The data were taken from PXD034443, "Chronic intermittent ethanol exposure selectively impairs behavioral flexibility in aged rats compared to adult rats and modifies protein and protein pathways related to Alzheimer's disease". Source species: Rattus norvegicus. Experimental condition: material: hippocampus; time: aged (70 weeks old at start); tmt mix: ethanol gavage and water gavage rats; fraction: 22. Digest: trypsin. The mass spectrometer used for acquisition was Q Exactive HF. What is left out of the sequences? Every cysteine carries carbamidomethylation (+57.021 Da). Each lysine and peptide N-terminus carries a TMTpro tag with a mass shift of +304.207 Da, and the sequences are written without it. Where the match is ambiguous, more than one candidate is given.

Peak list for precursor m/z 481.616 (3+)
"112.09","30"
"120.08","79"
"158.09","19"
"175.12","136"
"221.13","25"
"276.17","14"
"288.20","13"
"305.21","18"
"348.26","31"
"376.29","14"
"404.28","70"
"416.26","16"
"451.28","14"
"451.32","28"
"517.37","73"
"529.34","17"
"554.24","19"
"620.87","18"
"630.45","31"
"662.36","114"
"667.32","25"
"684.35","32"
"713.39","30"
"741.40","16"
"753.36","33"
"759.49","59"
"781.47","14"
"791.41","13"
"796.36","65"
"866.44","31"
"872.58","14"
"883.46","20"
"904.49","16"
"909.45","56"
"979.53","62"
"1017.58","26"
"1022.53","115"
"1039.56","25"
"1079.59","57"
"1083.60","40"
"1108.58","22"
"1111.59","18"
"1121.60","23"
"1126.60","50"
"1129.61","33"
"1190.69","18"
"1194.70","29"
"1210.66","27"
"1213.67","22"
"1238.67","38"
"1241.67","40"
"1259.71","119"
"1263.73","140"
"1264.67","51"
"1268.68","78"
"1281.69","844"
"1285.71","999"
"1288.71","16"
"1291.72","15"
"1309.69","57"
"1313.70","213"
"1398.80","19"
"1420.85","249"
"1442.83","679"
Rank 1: VLIEILCTR with a sodium ion in place of a proton (+21.982 Da); the site is not settled
Confidence: 40%
Next best: none close
Observed mass: 1441.826 Da
What each peak is: p = 1442.83 | y(1) = 175.12 | y(8)-NH3 = 1022.53 | y(5) = 662.36 | b(2) = 517.37 | b(1) = 404.28 | y(6)-NH3 = 796.36 | y(7)-NH3 = 909.45 | b(3) = 630.45 | imm(R-NH3) = 112.09 | y(8) = 1039.56 | y(1)-NH3 = 158.09 | intact tag = 305.21 | a(1) = 376.29 | y(2) = 276.17 | b(4) = 781.47